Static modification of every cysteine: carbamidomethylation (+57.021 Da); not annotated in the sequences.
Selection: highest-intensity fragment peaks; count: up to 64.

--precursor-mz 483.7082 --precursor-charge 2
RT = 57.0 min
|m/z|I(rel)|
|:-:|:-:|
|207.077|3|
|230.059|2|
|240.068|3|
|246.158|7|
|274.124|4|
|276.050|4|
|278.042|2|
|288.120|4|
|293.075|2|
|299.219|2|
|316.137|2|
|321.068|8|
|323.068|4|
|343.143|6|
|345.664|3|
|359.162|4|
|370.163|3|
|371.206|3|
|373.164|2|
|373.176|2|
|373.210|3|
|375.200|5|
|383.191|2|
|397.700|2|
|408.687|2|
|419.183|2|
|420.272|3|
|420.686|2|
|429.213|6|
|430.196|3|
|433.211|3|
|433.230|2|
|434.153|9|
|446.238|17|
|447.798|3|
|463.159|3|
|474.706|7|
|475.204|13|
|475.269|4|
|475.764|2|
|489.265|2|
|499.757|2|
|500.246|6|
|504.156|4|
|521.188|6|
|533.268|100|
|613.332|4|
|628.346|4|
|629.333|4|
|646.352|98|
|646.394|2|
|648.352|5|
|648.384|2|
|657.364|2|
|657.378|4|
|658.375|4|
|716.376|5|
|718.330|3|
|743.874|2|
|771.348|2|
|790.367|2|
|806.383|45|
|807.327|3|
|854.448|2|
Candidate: CCLSAEAR
Confidence in the match: very high
Molecular formula: C36H63N13O14S2 | Calculated monoisotopic mass: 965.4059 Da | Cleavages seen: 6 of 7 | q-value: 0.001 | Precursor neutral mass: 965.402 Da | Order not fixed by the main ion series: A7-R8
Annotation: 533.268: y5, 646.352: y6, 806.383: y7, 446.238: y4, 475.204: prec-NH3^2, 434.153: b3, 321.068: b2, 246.158: y2, 474.706: prec-H2O^2, 521.188: b4, 429.213: y4-NH3, 375.200: y3, 288.120: internal-SAE, 274.124: internal-CL, 629.333: y6-NH3, 628.346: y6-H2O, 293.075: a2

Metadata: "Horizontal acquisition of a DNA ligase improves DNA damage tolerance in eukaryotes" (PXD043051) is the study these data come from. Source species: Adineta vaga. Conditions of this sample: material: whole animal soluble protein extract. Peptides were generated by digestion with trypsin. The instrument used was timsTOF Pro.